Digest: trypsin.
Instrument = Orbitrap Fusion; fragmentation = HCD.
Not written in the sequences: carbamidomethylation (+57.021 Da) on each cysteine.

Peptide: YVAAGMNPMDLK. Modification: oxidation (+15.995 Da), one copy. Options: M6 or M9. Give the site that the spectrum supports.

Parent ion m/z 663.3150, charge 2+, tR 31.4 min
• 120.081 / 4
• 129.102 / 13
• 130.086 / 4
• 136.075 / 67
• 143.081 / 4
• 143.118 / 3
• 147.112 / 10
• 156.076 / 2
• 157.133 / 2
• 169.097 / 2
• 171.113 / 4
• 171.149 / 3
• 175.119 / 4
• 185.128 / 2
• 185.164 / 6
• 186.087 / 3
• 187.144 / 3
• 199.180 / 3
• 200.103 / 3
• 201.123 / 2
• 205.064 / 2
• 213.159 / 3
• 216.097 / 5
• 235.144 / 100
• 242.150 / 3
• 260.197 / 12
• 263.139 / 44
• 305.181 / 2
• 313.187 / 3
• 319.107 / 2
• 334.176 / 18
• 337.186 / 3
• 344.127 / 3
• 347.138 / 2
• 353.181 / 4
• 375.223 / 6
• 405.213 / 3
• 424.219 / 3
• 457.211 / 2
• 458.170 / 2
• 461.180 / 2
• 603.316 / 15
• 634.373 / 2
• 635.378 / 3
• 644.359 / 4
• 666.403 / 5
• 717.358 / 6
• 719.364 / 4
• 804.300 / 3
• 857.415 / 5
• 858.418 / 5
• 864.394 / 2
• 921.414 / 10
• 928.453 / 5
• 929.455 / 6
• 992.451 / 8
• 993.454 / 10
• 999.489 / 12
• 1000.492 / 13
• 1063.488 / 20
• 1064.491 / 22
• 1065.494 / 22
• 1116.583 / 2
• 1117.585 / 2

Position of the modification: M6. Written out: YVAAGM(ox)NPMDLK. When tested against y5+ at 603.316 and y6+ at 717.358, the placement at M6 holds and the placement at M9 does not.

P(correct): 99%
Peak assignments:
- a2+, 235.144
- imm(Y), 136.075
- b2+, 263.139
- y10+ M+2, 1065.494
- y10+ M+1, 1064.491
- y10+, 1063.488
- b3+, 334.176
- y5+, 603.316
- y10-CH4SO+ M+1, 1000.492
- y1-H2O+, 129.102
- y2+, 260.197
- y10-CH4SO+, 999.489
- y8+, 921.414
- y1+, 147.112
- y9+, 992.451
- y6+, 717.358
- y3+, 375.223
- y8-CH4SO+ M+1, 858.418
- y8-CH4SO+, 857.415
- y9-CH4SO+, 928.453
- y1-NH3+, 130.086
- int VA, 171.113
- int AA, 143.081
- int AAG, 200.103
- int VA-CO, 143.118
- int PMD, 344.127
- b4+, 405.213
- int VAA, 242.150
- y7+, 864.394
- int NPMD, 458.170
- int GM(ox)N, 319.107
- int AAGM(ox), 347.138
- int GM(ox), 205.064
- int PMDL, 457.211